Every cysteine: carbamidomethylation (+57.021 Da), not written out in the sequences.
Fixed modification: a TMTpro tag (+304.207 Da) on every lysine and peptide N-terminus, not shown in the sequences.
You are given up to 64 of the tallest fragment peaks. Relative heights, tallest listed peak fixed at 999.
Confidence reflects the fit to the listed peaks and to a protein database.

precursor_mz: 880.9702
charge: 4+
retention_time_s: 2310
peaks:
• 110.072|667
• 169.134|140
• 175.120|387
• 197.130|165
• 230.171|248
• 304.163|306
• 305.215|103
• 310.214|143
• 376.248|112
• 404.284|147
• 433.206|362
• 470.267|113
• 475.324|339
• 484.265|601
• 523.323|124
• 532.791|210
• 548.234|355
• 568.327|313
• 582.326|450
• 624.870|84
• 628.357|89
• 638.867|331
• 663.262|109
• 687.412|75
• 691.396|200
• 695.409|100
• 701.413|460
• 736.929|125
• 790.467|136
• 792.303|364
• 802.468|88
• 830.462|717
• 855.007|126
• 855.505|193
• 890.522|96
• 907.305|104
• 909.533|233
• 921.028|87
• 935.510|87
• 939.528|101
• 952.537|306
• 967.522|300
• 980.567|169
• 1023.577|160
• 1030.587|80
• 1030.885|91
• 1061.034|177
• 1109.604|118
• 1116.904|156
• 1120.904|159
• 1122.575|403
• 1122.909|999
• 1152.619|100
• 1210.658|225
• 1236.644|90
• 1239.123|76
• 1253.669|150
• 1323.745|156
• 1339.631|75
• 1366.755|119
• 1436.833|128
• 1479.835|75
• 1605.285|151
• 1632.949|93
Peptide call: AVSEVVRPASTPPIMASAIKDEDDEER (very strong, 98%)
Monoisotopic mass: 3519.8376 Da
Error: +4.0 ppm
Cleavages seen: 13 of 26
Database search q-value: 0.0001
Precursor neutral mass: 3519.852 Da
Ions assigned: {"y1": 175.120, "y2": 304.163, "whole tag": 305.215, "y3": 433.206, "b2": 475.324, "b7(2+)": 523.323, "y4": 548.234, "y5": 663.262, "b4": 691.396, "b11(2+)": 701.413, "b5": 790.467, "y6": 792.303, "b14(2+)": 855.007, "b14(2+) 13C": 855.505, "y8": 1339.631}

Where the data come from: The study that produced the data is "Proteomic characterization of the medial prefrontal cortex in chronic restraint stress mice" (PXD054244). The biological material was derived from Mus musculus. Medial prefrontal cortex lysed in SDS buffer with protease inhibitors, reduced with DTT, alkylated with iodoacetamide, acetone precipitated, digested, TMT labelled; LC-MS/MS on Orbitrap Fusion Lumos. Sample conditions: material: medial prefrontal cortex. Protease: trypsin. Spectra were acquired on Orbitrap Fusion Lumos.